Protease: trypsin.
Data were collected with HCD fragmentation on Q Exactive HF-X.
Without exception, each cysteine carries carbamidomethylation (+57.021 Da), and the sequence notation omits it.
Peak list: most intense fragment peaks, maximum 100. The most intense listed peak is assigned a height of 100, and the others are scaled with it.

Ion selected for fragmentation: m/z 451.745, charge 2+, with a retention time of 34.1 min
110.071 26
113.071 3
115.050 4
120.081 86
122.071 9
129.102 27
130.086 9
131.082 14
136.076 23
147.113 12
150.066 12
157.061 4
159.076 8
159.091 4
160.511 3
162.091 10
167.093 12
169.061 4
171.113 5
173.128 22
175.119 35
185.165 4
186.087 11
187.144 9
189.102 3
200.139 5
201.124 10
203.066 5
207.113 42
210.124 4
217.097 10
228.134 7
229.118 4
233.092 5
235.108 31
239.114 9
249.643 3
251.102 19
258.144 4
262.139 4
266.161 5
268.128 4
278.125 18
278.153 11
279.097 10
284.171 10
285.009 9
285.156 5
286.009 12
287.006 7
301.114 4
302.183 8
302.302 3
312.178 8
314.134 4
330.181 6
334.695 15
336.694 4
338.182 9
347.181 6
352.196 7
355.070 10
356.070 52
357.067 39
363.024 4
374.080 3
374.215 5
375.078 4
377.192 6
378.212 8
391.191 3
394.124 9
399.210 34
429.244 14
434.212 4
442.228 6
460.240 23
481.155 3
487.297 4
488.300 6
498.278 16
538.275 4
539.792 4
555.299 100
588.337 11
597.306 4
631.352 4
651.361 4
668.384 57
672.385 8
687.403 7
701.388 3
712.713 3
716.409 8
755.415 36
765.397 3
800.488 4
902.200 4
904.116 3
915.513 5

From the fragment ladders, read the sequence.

Neutral mass 901.475 Da (precursor m/z 451.745, 2+).

y series, C-terminal residue first, counted from water plus a proton (19.018):
y1 175.119: +156.101 = R
y2 312.178: +137.059 = H
y3 399.210: +87.032 = S
y4 498.278: +99.068 = V
y5 555.299: +57.021 = G
y6 668.384: +113.085 = L/I
y7 755.415: +87.031 = S
The whole peptide (MH+) lies 147.07 above the last y ion, matching F

For the matched peptide, FSLGVSHR, the calculated mass is 901.477 Da. Caveat: nothing in these steps tells L from I.

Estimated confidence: confident
Peak annotations:
- imm H, 110.071
- imm F, 120.081
- internal LG, 171.113
- internal SL-28, 173.128
- y1, 175.119
- internal SL, 201.124
- a2, 207.113
- b2-18, 217.097
- b2, 235.108
- y4(2+), 249.643
- internal SLG, 258.144
- y5(2+), 278.153
- y2, 312.178
- b3-18, 330.181
- y6(2+), 334.695
- y7(2+), 378.212
- y3, 399.210
- y4, 498.278
- y5-17, 538.275
- y5, 555.299
- y6-17, 651.361
- y6, 668.384
- y7, 755.415